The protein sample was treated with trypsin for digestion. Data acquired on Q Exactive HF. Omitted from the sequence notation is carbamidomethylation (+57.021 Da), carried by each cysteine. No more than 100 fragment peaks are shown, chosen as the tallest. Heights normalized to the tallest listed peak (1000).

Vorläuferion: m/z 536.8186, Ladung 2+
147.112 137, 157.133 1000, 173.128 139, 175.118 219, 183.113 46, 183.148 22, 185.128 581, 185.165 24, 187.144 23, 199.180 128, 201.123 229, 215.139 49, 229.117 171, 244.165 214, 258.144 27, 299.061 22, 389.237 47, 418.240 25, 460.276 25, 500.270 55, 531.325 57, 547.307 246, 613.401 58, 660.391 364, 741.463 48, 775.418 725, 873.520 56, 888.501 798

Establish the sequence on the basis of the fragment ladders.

From precursor m/z 536.8186 and charge 2+, the neutral mass comes to 1071.623 Da.

The y ions, taken from the C-terminus, build up from water plus a proton (19.018):
y1 147.112: +128.094 = K
y3 389.237: +242.125 = a gap that could be E + L/I, or K + N
y4 460.276: +71.039 = A
y5 547.307: +87.031 = S
y6 660.391: +113.084 = L/I
y7 775.418: +115.027 = D
y8 888.501: +113.083 = L/I
Subtracting the last y ion from MH+: 184.13 = a gap that could be A + L/I

Together the steps give <184.13>LDLSA<242.125>K, with each open stretch written as its mass. Leu and Ile weigh the same, so both are written L.

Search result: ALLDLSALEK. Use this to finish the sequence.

184.13 Da is AL, whose residues add up to 184.121.
242.125 Da is LE, whose residues add up to 242.127.
Its calculated mass is 1071.618 Da, and the precursor gives 1071.623.

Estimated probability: 99%
Peak assignments:
- 157.133: a2
- 888.501: y8
- 775.418: y7
- 185.128: b2
- 660.391: y6
- 547.307: y5
- 201.123: LS internal
- 229.117: LD internal
- 173.128: LS-CO internal
- 147.112: y1
- 389.237: y3
- 183.113: LS-H2O internal
- 258.144: y2-H2O
- 460.276: y4